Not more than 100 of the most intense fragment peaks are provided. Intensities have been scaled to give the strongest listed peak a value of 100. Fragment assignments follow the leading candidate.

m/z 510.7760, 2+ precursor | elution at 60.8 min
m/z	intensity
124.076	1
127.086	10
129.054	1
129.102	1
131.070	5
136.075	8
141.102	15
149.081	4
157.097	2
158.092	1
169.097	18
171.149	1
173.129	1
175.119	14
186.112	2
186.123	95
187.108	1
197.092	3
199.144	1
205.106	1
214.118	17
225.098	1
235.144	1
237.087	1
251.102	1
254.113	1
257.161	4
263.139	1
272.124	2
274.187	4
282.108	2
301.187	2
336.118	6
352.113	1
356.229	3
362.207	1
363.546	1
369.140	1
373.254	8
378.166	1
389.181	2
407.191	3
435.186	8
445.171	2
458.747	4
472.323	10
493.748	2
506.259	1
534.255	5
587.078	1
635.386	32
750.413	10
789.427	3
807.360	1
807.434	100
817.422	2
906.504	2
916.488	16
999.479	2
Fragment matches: 175.119 is y_1 | 274.187 is y_2 | 373.254 is y_3 | 472.323 is y_4 | 635.386 is y_5 | 750.413 is y_6 | 807.434 is y_7 | 906.504 is y_8 | 214.118 is b_2 | 158.092 is y_1-NH3 | 257.161 is y_2-NH3 | 356.229 is y_3-NH3 | 789.427 is y_7-H2O | 197.092 is b_2-NH3 | 254.113 is b_3-NH3 | 369.140 is b_4-NH3 | 186.123 is a_2 | 129.102 is internal VG-CO | 157.097 is internal VG | 171.149 is internal VV-CO | 199.144 is internal VV | 235.144 is internal YV-CO | 263.139 is internal YV | 272.124 is internal VGD | 336.118 is internal GDY | 362.207 is internal YVV | 378.166 is internal DYV | 435.186 is internal VGDY | 136.075 is imm(Y)
Suggested sequence: NVGDYVVVR
How sure: very strong
Chemical formula: C45H73N13O14; Share of listed intensity explained: 76%; Cleavages seen: 8 of 8; Observed mass: 1019.537 Da; Specificity: one end was not made by the enzyme; Order not shown by the fragments: none

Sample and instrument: Species: Marchantia polymorpha. Digestion enzyme: trypsin. Spectra were recorded on Orbitrap Exploris 480 using HCD fragmentation.